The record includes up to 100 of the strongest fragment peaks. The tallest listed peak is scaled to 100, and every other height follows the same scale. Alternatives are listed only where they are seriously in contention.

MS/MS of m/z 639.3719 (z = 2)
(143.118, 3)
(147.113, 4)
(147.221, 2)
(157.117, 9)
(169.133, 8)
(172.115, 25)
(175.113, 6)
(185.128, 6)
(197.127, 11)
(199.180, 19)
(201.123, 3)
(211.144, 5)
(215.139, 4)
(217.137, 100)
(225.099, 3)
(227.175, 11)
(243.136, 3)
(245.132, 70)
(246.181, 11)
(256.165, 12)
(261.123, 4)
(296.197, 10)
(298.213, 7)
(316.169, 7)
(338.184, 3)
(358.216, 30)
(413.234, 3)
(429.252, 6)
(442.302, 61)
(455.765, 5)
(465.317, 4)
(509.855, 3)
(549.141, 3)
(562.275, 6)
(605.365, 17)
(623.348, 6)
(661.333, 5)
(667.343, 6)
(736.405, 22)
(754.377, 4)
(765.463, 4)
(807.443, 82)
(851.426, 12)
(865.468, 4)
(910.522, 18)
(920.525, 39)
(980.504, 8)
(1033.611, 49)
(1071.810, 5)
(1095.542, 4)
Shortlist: {"MILIAMYPVVK": "near certain"}
Mods: none
Chemical formula: C61H104N12O13S2
Calculated mass: 1276.7287 Da
Explained intensity: 76%
Cleavages seen: 8 of 10
Observed mass: 1276.729 Da
Order taken from the database: M1-I2, P8-V9
Matched peaks: a2 217.137 | y7 807.443 | b2 245.132 | y4 442.302 | y9 1033.611 | y8 920.525 | b3 358.216 | y6 736.405 | internal-IL-CO 199.180 | y5 605.365 | internal-PV 197.127 | y2 246.181 | internal-IL 227.175 | internal-PVV 296.197 | internal-PV-CO 169.133 | internal-LIA 298.213 | internal-IAM 316.169 | internal-IA 185.128 | internal-LIAM 429.252 | internal-YP 261.123 | y1 147.113

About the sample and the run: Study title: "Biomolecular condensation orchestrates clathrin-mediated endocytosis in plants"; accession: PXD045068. The sample originates from Arabidopsis thaliana. Cleaved with trypsin. Acquired on Q Exactive.